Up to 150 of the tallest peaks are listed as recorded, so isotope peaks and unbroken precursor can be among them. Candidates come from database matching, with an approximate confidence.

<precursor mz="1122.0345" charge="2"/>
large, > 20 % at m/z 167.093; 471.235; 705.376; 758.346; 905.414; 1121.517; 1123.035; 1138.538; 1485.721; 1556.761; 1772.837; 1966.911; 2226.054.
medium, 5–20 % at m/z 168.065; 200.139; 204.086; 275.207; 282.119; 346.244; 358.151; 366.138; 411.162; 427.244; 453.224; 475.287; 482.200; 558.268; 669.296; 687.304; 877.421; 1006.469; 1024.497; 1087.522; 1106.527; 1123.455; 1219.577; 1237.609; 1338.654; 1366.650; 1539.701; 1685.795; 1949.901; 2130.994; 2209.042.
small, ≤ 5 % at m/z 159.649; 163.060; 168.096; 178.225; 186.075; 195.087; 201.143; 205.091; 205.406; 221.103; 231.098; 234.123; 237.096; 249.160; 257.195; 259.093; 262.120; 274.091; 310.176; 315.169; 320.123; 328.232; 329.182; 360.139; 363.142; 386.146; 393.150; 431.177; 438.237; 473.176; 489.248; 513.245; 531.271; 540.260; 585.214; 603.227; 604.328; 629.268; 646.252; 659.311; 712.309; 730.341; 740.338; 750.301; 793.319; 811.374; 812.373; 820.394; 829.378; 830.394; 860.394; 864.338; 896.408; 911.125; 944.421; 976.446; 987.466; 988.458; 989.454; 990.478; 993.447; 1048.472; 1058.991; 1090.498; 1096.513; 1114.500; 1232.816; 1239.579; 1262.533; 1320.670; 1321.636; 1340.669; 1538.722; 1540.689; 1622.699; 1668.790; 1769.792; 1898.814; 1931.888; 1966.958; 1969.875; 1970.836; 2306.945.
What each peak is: {"275.207": "y2+", "346.244": "y3+", "475.287": "y4+", "604.328": "y5+", "705.376": "y6+", "820.394": "y7+", "877.421": "y8+", "1024.497": "y9+", "1138.538": "y10+", "1237.609": "y11+", "1338.654": "y12+", "1485.721": "y13+", "1556.761": "y14+", "1685.795": "y15+", "1772.837": "y16+", "471.235": "b3+", "558.268": "b4+", "687.304": "b5+", "758.346": "b6+", "905.414": "b7+", "1006.469": "b8+", "1219.577": "b10+", "1366.650": "b11+", "257.195": "y2-H2O+", "328.232": "y3-H2O+", "860.394": "y8-NH3+", "1321.636": "y12-NH3+", "1668.790": "y15-NH3+", "453.224": "b3-H2O+", "540.260": "b4-H2O+", "669.296": "b5-H2O+", "740.338": "b6-H2O+", "988.458": "b8-H2O+", "1087.522": "b9-H2O+", "1622.699": "b14-NH3+", "811.374": "b14-H2O++", "659.311": "a5+", "200.139": "internal AK", "231.098": "internal TE", "234.123": "internal NF-CO", "259.093": "internal EE", "262.120": "internal NF", "320.123": "internal FGD", "329.182": "internal EAK", "360.139": "internal TEE", "431.177": "internal TEEA", "201.143": "internal AK 13C"}
Best hit: (cam)-LYHSEAFTVNFGDTEEAKK 60%; alternatively LYH(cam)SEAFTVNFGDTEEAKK 30%
The peaks do not settle the modification site.
Organism: Homo sapiens

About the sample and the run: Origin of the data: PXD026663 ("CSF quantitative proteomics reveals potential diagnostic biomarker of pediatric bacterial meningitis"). Sample organism: Homo sapiens. Conditions of this sample: material: cerebrospinal fluid. enzyme=trypsin. The experiment used Q Exactive as its mass spectrometer. These are deconvoluted peaks, so an ion of higher charge, the precursor included, can appear at its 1+ m/z.